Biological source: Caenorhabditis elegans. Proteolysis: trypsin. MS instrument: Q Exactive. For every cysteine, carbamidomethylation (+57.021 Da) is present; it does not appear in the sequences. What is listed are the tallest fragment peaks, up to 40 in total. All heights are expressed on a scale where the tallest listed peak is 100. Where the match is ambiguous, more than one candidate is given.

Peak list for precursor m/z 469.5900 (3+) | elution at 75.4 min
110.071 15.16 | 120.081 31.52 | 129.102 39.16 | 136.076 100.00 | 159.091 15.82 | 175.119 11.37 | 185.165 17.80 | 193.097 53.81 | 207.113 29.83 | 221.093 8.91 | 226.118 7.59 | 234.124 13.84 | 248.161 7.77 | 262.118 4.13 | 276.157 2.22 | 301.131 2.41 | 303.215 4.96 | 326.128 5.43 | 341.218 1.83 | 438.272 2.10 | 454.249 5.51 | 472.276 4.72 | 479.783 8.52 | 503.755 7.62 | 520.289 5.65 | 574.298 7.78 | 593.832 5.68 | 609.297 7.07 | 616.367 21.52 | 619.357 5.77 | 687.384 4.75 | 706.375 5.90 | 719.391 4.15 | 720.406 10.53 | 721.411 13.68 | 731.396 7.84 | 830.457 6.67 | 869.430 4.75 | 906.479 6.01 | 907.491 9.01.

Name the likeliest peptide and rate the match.
GYLDKVDPSAITK (0.99)

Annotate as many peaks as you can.
248.161 y2, 616.367 y6, 731.396 y7, 830.457 y8, 479.783 y9²⁺, 593.832 y11²⁺, 221.093 b2, 129.102 y1-H2O, 193.097 a2, 136.076 immonium Y

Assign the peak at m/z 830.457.
m/z 830.457 = y8; the last 8 residues (VDPSAITK), charge 1+.

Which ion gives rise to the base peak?
The peak at m/z 136.076 comes from immonium Y, that is, the immonium ion of tyrosine.